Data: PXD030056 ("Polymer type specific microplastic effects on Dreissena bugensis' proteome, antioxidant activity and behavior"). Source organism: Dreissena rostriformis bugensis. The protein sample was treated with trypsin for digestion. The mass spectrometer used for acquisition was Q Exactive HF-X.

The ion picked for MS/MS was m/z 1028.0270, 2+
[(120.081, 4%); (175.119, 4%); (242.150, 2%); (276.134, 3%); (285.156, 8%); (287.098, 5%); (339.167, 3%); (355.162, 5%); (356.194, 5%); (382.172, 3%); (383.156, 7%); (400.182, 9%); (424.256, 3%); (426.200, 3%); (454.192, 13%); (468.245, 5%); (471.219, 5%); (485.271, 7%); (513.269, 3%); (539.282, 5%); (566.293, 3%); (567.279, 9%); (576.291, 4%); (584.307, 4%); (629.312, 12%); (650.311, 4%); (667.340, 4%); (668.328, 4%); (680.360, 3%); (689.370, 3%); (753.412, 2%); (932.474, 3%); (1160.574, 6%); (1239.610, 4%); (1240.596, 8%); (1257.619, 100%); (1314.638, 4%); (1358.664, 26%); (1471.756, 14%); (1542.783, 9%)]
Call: LDNGLALTPPMGWLSWQR - almost certain
Elemental formula: C94H143N25O25S
Calculated mass: 2054.0408 Da
Explained intensity: 80%
Backbone bonds with an ion: 10 of 17
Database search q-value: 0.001
Residues the ladder does not order: L1-G4, P10-M11, G12-W13, S15-Q17
Annotated peaks: {"y1": 175.119, "internal-GLA": 242.150, "internal-NGL": 285.156, "internal-DNG": 287.098, "internal-NGLA": 356.194, "b4-H2O": 382.172, "b4-NH3": 383.156, "b4": 400.182, "a5": 485.271, "b5": 513.269, "b6-H2O": 566.293, "b6-NH3": 567.279, "y4": 576.291, "b6": 584.307, "y10++": 629.312, "b7-NH3": 680.360, "y5": 689.370, "y7": 932.474, "y9": 1160.574, "y10-H2O": 1239.610, "y10-NH3": 1240.596, "y10": 1257.619, "y11": 1358.664, "y12": 1471.756, "y13": 1542.783}